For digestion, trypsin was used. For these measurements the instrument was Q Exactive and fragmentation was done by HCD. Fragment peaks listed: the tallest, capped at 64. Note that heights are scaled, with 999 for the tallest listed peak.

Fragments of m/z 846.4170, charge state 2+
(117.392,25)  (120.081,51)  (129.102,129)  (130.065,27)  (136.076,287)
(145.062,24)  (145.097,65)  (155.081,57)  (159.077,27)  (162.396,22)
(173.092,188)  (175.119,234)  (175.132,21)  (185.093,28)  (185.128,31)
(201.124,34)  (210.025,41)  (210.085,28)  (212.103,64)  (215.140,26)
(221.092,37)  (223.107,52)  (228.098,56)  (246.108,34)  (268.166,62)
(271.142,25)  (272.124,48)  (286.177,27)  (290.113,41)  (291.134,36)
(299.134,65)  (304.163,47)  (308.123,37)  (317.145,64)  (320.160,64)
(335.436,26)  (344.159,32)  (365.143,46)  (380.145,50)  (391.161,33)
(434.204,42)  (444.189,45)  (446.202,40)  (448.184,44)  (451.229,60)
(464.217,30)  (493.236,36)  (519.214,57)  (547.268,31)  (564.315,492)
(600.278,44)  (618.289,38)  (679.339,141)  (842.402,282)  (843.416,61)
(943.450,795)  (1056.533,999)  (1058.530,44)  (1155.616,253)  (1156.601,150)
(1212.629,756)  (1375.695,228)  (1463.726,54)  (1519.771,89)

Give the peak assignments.
* 175.119 = y1 +R
* 304.163 = y2 +E
* 451.229 = y3 +F
* 564.315 = y4 +L
* 679.339 = y5 +D
* 842.402 = y6 +Y
* 943.450 = y7 +T
* 1056.533 = y8 +L
* 1212.629 = y10 +GV
* 1375.695 = y11 +Y
* 173.092 = b2 +AT
* 317.145 = b4 +GS
* 434.204 = y3-NH3
* 155.081 = b2-H2O
* 212.103 = b3-H2O
* 299.134 = b4-H2O
* 519.214 = b6-H2O
* 618.289 = b7-H2O
* 145.097 = a2
* 145.062 = GS internal
* 159.077 = TG internal
* 215.140 = LT internal
* 221.092 = YG internal
* 228.098 = TGS-H2O internal
* 246.108 = TGS internal
* 290.113 = GSY-H2O internal
* 308.123 = GSY internal
* 320.160 = YGV internal
* 365.143 = GSYG internal
* 380.145 = TYD internal
* 120.081 = Imm-F
* 136.076 = Imm-Y

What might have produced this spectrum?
{"ATGSYGVLTYDLFER": "almost certain, 99%"}

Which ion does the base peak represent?
mz=1056.533; ion=y8; description=the last 8 residues (LTYDLFER), charge 1+